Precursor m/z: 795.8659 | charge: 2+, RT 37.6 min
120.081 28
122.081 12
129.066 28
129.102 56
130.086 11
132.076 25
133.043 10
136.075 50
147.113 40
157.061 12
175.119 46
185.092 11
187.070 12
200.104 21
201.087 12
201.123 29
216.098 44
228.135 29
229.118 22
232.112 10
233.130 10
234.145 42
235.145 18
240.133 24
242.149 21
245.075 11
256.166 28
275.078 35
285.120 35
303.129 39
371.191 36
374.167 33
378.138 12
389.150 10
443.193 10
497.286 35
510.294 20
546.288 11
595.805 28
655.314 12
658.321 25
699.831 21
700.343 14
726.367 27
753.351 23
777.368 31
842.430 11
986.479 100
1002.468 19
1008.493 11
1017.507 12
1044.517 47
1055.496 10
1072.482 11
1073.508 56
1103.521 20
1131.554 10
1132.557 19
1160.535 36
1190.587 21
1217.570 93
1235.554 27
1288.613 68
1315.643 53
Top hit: SSQAGSSPYSEYISK, 0.99
Mods: none | Molecular formula: C68H103N17O27 | Calculated mass: 1589.7209 Da | Precursor mass error: -2.3 ppm | Intensity explained: 47% | Bond coverage: 9 of 14 | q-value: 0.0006 | Source protein: Surfeit locus protein 4-like (Surf4, A0A2B4SGZ6) | Observed mass: 1589.717 Da
Fragment assignments: 129.102 y1-H2O | 130.086 y1-NH3 | 136.075 Y immonium | 147.113 y1 | 157.061 b2-H2O | 216.098 AGS internal | 234.145 y2 | 285.120 b3-H2O | 303.129 b3 | 374.167 b4 | 510.294 y4 | 699.831 y13-H2O²⁺ | 726.367 y6 | 753.351 PYSEYI internal | 986.479 y8 | 1055.496 y9-H2O | 1073.508 y9 | 1160.535 y10 | 1217.570 y11 | 1288.613 y12

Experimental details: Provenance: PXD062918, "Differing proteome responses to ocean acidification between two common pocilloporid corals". The biological source of the sample is Stylophora pistillata. Tissue lysed in 5% SDS buffer with grinding and sonication, reduced (DTT), alkylated (IAA), ethanol-precipitated, digested with trypsin, C18 SPE desalted; label-free LC-MS/MS on Q Exactive HF (P. damicornis) and Orbitrap Fusion Lumos. Conditions of this sample: material: whole body tissue; treatment: seawater pCO2 ~480 ppm (control); time: 62 days; medium: seawater at 28 C; method: Q Exactive HF, label-free. Digestion protease: trypsin. Fragmentation by HCD.